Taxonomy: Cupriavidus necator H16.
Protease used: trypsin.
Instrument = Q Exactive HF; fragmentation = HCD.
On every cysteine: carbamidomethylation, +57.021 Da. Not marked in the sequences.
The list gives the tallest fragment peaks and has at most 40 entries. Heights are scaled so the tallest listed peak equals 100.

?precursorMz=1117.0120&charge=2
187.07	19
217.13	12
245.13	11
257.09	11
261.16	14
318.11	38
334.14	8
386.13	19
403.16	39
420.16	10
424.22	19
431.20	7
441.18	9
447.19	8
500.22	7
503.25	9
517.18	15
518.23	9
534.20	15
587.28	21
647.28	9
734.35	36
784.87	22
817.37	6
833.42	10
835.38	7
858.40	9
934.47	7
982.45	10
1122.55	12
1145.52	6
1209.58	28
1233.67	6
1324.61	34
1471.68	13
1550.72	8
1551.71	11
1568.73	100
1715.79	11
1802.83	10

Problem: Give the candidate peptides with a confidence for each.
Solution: GEMLSFPFN[Deamidated]SSTTVFYYNK (99%)

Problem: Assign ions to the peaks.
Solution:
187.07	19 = b2
217.13	12 = none
245.13	11 = ML internal
257.09	11 = none
261.16	14 = y2
318.11	38 = b3
334.14	8 = none
386.13	19 = none
403.16	39 = none
420.16	10 = none
424.22	19 = y3
431.20	7 = b4
441.18	9 = YYN internal
447.19	8 = PFN[Deamidated]S internal
500.22	7 = b5-H2O
503.25	9 = none
517.18	15 = none
518.23	9 = b5
534.20	15 = none
587.28	21 = y4
647.28	9 = none
734.35	36 = y5
784.87	22 = y13++
817.37	6 = none
833.42	10 = y6
835.38	7 = none
858.40	9 = y14++
934.47	7 = y7
982.45	10 = none
1122.55	12 = y9
1145.52	6 = none
1209.58	28 = y10
1233.67	6 = none
1324.61	34 = y11
1471.68	13 = y12
1550.72	8 = y13-H2O
1551.71	11 = y13-NH3
1568.73	100 = y13
1715.79	11 = y14
1802.83	10 = y15

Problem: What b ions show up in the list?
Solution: b2, b3, b4 and b5.

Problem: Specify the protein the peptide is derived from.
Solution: sn-glycerol-3-phosphate-binding periplasmic protein UgpB (ugpB, Q0K995), residues 135 to 153.